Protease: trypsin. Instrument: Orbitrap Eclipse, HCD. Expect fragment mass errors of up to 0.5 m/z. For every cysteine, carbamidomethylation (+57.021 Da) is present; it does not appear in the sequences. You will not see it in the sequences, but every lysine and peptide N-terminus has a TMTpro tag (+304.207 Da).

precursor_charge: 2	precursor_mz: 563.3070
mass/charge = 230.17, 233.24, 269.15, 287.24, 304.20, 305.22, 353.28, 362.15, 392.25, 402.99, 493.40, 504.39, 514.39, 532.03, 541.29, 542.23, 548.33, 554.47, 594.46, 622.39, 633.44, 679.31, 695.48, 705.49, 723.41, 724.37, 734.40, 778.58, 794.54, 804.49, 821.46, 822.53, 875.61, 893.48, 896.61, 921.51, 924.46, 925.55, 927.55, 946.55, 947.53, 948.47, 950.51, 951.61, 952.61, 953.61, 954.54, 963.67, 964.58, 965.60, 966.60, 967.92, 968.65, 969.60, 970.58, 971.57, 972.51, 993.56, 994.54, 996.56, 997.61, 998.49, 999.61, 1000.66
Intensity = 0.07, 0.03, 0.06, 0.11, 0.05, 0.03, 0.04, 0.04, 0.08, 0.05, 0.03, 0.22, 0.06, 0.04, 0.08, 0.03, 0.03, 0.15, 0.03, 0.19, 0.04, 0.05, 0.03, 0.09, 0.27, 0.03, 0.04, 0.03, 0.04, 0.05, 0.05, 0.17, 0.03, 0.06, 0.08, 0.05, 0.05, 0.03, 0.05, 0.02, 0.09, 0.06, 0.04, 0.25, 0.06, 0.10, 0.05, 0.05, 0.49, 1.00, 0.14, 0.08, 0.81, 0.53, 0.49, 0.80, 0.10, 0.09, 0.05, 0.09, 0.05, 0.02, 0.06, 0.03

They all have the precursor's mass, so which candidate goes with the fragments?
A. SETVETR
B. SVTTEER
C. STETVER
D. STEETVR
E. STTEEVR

Option C: STETVER. Series b and y, matched ions: 5 for A, 5 for B, 11 for C, 7 for D and 9 for E.

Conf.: 99%
Ion assignments:
287.24	y2-NH3
304.20	y2
392.25	b1
493.40	b2
504.39	y4
554.47	parent-H2O(2+)
594.46	a3
622.39	b3
633.44	y5
695.48	a4
705.49	b4-H2O
723.41	b4
724.37	b4 isotope
734.40	y6
794.54	a5
804.49	b5-H2O
822.53	b5
951.61	b6
952.61	b6 isotope